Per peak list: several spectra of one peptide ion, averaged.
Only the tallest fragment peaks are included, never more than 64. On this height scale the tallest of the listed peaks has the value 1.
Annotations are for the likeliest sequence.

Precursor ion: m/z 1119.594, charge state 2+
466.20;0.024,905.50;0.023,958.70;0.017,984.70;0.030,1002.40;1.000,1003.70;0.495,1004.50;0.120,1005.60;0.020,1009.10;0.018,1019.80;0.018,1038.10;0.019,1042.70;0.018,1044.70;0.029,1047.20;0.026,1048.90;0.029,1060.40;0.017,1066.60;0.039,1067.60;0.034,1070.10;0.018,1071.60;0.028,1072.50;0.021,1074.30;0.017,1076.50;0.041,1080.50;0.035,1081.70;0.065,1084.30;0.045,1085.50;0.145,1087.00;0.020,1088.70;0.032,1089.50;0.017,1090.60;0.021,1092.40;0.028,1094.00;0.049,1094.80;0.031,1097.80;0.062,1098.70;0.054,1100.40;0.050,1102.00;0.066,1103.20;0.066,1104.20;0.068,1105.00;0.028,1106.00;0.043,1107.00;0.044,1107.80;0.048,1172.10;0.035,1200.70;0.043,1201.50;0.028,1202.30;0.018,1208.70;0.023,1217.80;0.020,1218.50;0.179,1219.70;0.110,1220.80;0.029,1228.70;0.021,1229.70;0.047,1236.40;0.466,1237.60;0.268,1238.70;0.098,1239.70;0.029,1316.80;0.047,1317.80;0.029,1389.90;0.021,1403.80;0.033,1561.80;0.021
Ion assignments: 1002.40 y9, 1236.40 b13, 1237.60 b13+i, 1218.50 b13-H2O, 1219.70 b13-H2O+i, 1229.70 y12, 1316.80 y13, 1066.60 b11, 1403.80 y14, 1317.80 y13+i, 466.20 y4, 1208.70 a13, 905.50 y8, 1561.80 y16
Potential peptides:
#1 LGVFLFSASSGGLPPNEVTFAK (confidence 90%)
Modified residues: none
Molecular formula: C105H160N24O30
Share of listed intensity explained: 49%
Backbone bonds with an ion: 8 of 21
From protein: Steryl-sulfatase (Sts, P15589)
Location: 98-119
Species: Rattus norvegicus
Order not fixed by the main ion series: L1-F6, S7-A8, G12-L13, P15-V18, T19-K22

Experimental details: The sample was taken from Rattus norvegicus. For these spectra the fragmentation method was CID. The fragment scans are low resolution (about ±0.5 m/z).